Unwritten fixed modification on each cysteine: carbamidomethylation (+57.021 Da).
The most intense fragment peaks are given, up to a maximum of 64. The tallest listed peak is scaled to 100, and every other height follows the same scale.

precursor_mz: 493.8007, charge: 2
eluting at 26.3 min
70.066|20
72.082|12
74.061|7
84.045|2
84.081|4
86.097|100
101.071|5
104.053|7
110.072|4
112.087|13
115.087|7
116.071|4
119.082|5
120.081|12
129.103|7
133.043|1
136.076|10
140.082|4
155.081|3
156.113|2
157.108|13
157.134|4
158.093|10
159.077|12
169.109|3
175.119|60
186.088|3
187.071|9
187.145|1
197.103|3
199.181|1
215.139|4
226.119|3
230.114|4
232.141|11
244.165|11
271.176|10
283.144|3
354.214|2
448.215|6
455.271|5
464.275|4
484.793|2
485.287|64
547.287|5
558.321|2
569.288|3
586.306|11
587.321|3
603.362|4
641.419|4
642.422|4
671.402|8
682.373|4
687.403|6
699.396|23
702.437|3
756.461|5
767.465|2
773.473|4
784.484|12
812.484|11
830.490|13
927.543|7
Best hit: RGAVAMLIR (very high)
Theoretical neutral mass: 985.5855 Da | Error: +1.4 ppm | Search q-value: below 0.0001 | Source protein: Carboxypeptidase Q (CCNA_02627, A0A0H3CB13) | Location: 183-191 | Precursor neutral mass: 985.587 Da
Fragment matches: 86.10 -> immonium L/I, 485.29 -> parent-NH3++, 175.12 -> y_1, 699.40 -> b_7, 830.49 -> y_8, 157.11 -> y_1-H2O, 112.09 -> immonium R-NH3, 784.48 -> a_8, 72.08 -> immonium V, 586.31 -> b_6, 812.48 -> b_8, 158.09 -> y_1-NH3, 271.18 -> y_2-NH3, 671.40 -> a_7, 104.05 -> immonium M, 455.27 -> b_5, 603.36 -> y_5, 682.37 -> b_7-NH3, 773.47 -> y_7, 197.10 -> b_2-NH3, 569.29 -> b_6-NH3, 702.44 -> y_6, 558.32 -> a_6, 484.79 -> parent-H2O++

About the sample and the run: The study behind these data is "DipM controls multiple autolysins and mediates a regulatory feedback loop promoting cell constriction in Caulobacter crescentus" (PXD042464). Sample: Caulobacter vibrioides. Cleavage enzyme: trypsin. For these measurements the instrument was Q Exactive Plus and fragmentation was done by HCD.